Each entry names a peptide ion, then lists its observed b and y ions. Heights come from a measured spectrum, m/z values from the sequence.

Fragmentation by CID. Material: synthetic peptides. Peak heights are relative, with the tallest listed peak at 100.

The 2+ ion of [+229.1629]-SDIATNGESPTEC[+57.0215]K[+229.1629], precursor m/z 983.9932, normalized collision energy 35
317.202	19	b1
376.276	40	y1
432.229	38	b2
536.306	29	y2
545.313	38	b3
568.776	2	y8^2+
616.350	33	b4
665.349	12	y3
717.398	10	b5
766.397	17	y4
768.382	8	y12^2+
831.441	19	b6
863.449	44	y5
888.462	48	b7
950.481	100	y6
1017.505	58	b8
1079.524	23	y7
1104.537	21	b9
1136.546	23	y8
1250.588	40	y9
1302.637	6	b11
1351.636	31	y10
1422.673	38	y11
1431.680	21	b12
1535.757	27	y12
1591.711	15	b13
1650.784	2	y13

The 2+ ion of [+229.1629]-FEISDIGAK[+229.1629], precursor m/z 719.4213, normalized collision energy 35
376.276	21	y1
377.239	25	b1
447.313	9	y2
504.334	38	y3
506.281	58	b2
617.418	100	y4
619.365	42	b3
706.397	8	b4
732.445	8	y5
819.477	26	y6
821.424	86	b5
932.561	17	y7
934.508	22	b6
991.530	4	b7
1061.604	7	y8
1062.567	27	b8

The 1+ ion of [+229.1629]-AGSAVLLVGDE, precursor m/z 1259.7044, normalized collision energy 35
445.261	9	b3
516.298	23	b4
615.366	49	b5
728.450	74	b6
841.534	100	b7
940.603	78	b8
997.624	15	b9
1112.651	53	b10

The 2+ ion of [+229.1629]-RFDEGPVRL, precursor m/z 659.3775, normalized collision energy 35
288.203	1	y2
386.271	8	b1
387.271	2	y3
393.211	13	y7^2+
466.245	1	b6^2+
484.324	2	y4
515.780	2	b7^2+
533.340	2	b2
541.346	69	y5
593.830	33	b8^2+
648.367	100	b3
670.388	78	y6
777.409	34	b4
785.415	5	y7
834.431	2	b5
932.484	9	y8
1030.552	4	b7

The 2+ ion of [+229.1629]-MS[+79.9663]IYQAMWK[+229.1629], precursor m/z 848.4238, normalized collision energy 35
361.211	24	b1
376.276	81	y1
446.749	1	y5^2+
528.209	11	b2
562.355	62	y2
641.293	5	b3
668.322	3	y8^2+
693.396	46	y3
764.433	57	y4
804.356	31	b4
892.491	35	y5
932.415	27	b5
1003.452	14	b6
1055.555	100	y6
1134.493	29	b7
1168.639	66	y7
1320.572	14	b8
1335.637	7	y8

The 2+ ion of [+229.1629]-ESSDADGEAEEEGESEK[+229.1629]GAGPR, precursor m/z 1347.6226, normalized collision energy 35
457.252	2	y5
533.277	3	b3
648.304	33	b4
719.341	6	b5
737.870	2	y12^2+
814.510	14	y6
834.368	77	b6
837.910	3	y14^2+
891.389	3	b7
930.942	36	y16^2+
988.456	1	y17^2+
1020.432	13	b8
1023.974	33	y18^2+
1030.584	20	y8
1081.488	3	y19^2+
1091.469	7	b9
1119.500	3	b17^2+
1125.004	2	y20^2+
1159.627	7	y9
1168.520	19	y21^2+
1183.530	1	b19^2+
1212.040	1	b20^2+
1216.648	21	y10
1220.512	10	b10
1260.567	5	b21^2+
1349.554	2	b11
1474.734	16	y12
1478.597	10	b12
1603.776	6	y13
1664.661	14	b14
1674.813	18	y14
1751.693	1	b15
1860.877	100	y16
1880.735	7	b16
1975.904	2	y17

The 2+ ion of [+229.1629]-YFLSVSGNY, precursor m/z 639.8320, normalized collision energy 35
296.124	8	y2
353.146	6	y3
393.234	3	b1
440.178	30	y4
539.246	9	y5
540.302	26	b2
653.386	32	b3
739.362	3	y7
740.418	21	b4
839.486	100	b5
886.430	1	y8
926.518	23	b6
983.540	14	b7
1097.583	9	b8